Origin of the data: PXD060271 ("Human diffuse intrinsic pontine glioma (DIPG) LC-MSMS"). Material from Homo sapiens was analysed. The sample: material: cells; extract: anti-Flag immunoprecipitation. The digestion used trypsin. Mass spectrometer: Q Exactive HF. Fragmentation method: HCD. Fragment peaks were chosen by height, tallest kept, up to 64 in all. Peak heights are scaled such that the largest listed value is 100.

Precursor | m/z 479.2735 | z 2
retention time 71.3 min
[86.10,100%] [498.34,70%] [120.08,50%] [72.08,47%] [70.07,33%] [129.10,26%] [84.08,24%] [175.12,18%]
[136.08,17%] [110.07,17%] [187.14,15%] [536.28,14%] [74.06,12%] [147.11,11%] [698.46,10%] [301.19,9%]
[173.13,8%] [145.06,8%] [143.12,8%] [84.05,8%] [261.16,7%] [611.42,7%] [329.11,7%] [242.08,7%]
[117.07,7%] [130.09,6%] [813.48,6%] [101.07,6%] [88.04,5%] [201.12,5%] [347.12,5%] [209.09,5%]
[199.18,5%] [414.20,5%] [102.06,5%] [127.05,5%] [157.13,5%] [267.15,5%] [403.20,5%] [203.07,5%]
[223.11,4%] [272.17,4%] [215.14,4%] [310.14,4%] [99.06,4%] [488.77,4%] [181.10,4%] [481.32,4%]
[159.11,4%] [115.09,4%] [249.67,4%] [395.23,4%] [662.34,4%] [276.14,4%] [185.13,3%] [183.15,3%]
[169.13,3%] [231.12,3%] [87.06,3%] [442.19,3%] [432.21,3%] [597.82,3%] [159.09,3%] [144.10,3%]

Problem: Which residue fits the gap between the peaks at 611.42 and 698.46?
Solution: The two peaks differ by 87.04; this matches serine (S), residue mass 87.03.

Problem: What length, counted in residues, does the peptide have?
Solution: A total of 9 residues.

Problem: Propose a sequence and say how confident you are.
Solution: GSN[Deamidated]SLPLLR (prob. 0.99)

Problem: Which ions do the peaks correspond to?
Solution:
- imm. L/I, 86.10
- y4, 498.34
- imm. P, 70.07
- y1, 175.12
- y6, 698.46
- internal SL-CO, 173.13
- b2, 145.06
- y5, 611.42
- b4-H2O, 329.11
- b3-H2O, 242.08
- a2, 117.07
- y7, 813.48
- internal SL, 201.12
- b4, 347.12
- b2-H2O, 127.05
- internal SN[Deamidated], 203.07
- y4-NH3, 481.32
- y4++, 249.67
- b5-H2O, 442.19

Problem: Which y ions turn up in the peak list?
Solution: y1, y4, y5, y6 and y7.

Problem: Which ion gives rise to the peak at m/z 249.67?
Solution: The ion at m/z 249.67 is y4++, corresponding to the last 4 residues (PLLR), charge 2+.

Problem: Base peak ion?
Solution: Ion imm. L/I is the peak at m/z 86.10: the immonium ion of leucine or isoleucine.